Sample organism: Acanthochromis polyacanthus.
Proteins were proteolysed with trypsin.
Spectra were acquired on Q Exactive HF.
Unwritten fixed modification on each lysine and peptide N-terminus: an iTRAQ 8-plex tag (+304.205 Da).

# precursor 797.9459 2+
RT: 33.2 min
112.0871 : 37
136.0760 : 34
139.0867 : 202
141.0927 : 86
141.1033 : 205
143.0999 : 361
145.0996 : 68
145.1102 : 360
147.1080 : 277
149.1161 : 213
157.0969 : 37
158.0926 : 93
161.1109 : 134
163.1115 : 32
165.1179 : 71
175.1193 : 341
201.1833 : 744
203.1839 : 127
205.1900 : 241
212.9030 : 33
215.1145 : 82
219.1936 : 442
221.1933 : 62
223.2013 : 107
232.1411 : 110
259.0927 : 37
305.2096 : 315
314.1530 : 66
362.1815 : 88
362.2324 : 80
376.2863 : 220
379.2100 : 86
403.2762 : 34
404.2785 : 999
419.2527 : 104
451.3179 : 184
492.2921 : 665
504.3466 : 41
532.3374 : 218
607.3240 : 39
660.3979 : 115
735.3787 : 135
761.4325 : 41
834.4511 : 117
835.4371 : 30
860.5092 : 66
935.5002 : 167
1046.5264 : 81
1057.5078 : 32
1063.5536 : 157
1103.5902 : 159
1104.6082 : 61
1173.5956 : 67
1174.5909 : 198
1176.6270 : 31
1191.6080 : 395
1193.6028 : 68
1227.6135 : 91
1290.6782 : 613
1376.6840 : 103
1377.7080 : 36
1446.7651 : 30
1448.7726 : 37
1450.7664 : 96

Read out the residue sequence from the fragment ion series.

For the precursor at m/z 797.9459 in charge state 2+, the neutral mass is 1593.877 Da.

Series: y; read from: C-terminus; start: water plus a proton (19.018):
y1 175.1193: +156.1015 = R
y2 232.1411: +57.0218 = G
y3 379.2100: +147.0689 = F
y4 492.2921: +113.0821 = L/I
y5 607.3240: +115.0319 = D
y6 735.3787: +128.0547 = Q
y7 834.4511: +99.0724 = V
y8 935.5002: +101.0491 = T
y9 1063.5536: +128.0534 = Q
y10 1191.6080: +128.0544 = Q
Going from the last y ion to the whole peptide (MH+): 403.28 = V with the terminal +304.21

Take a proton (1.007) as the start and read the b series from the N-terminus:
b1 404.2785: +403.2712 = V with the terminal +304.21
b2 532.3374: +128.0589 = Q
b3 660.3979: +128.0605 = Q
b4 761.4325: +101.0346 = T
b5 860.5092: +99.0767 = V
b7 1103.5902: +243.0810 = possibly D + Q, or E + N, or G + W

VQQTVQDLFGR, calculated mass 1593.878 Da, is the peptide that was matched. These steps cannot tell L from I.

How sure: firm
Fragment assignments: 175.1193: y1 | 232.1411: y2 | 379.2100: y3 | 492.2921: y4 | 607.3240: y5 | 735.3787: y6 | 834.4511: y7 | 935.5002: y8 | 1063.5536: y9 | 1191.6080: y10 | 404.2785: b1 | 532.3374: b2 | 660.3979: b3 | 761.4325: b4 | 860.5092: b5 | 1103.5902: b7 | 158.0926: y1-NH3 | 215.1145: y2-NH3 | 362.1815: y3-NH3 | 1046.5264: y9-NH3 | 1173.5956: y10-H2O | 1174.5909: y10-NH3 | 376.2863: a1 | 504.3466: a2 | 112.0871: immonium R-NH3